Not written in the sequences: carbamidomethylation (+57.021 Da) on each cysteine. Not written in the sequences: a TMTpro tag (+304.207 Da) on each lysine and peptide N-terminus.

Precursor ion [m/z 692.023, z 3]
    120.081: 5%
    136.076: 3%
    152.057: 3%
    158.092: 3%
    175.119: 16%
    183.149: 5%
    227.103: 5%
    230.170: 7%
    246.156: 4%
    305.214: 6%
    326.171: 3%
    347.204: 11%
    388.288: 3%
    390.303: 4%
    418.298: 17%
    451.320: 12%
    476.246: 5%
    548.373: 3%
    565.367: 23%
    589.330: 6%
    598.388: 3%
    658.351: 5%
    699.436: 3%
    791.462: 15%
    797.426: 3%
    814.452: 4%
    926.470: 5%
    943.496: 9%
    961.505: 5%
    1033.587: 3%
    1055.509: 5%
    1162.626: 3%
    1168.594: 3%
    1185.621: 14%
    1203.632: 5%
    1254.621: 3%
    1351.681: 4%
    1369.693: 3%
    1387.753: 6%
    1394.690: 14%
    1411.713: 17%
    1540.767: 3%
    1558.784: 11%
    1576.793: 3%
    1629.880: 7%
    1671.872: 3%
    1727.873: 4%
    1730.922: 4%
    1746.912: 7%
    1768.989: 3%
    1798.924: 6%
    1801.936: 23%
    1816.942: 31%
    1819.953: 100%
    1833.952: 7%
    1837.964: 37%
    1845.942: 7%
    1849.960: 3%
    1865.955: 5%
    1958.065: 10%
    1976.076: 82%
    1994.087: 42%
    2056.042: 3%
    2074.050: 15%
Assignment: LFPELEERS(ph)LETAR
Match confidence: 99%
Could also be: none in contention
PTMs: phosphorylation on S9
Molecular formula: C82[13C]7H146N21[15N]2O31P
Theoretical neutral mass: 2073.0468 Da
Bonds covered: 10 of 13
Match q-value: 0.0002
Source protein: Pecanex-like protein 3 (Pcnx3, Q8VI59)
Protein positions: 1017-1030
Stretches of unproven order: P3-E4, L5-E6, R8-S9
Peak assignments: b(2) (565.367) | y(12)-H3PO4 (1411.713) | b(1) (418.298) | y(1) (175.119) | b(4) (791.462) | precursor (2074.050) | y(10)-H3PO4 (1185.621) | y(3) (347.204) | y(13)-H3PO4 (1558.784) | y(8)-H3PO4 (943.496) | b(11)-H3PO4 (1629.880) | y(5) (589.330) | whole tag (305.214) | b(9)-H3PO4 (1387.753) | y(6)-H3PO4 (658.351) | immonium F (120.081) | y(4) (476.246) | y(7)-H3PO4 (814.452) | a(1) (390.303) | b(12)-H3PO4 (1730.922) | y(2) (246.156) | b(6) (1033.587) | y(1)-NH3 (158.092) | b(7) (1162.626)

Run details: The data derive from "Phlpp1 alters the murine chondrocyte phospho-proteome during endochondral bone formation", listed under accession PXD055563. Sample from Mus musculus. Sample details: material: chondrocytes; extract: phosphopeptide enriched (Fe-NTA); fraction: 10. Cleaved with trypsin. Recorded on Orbitrap Fusion Lumos.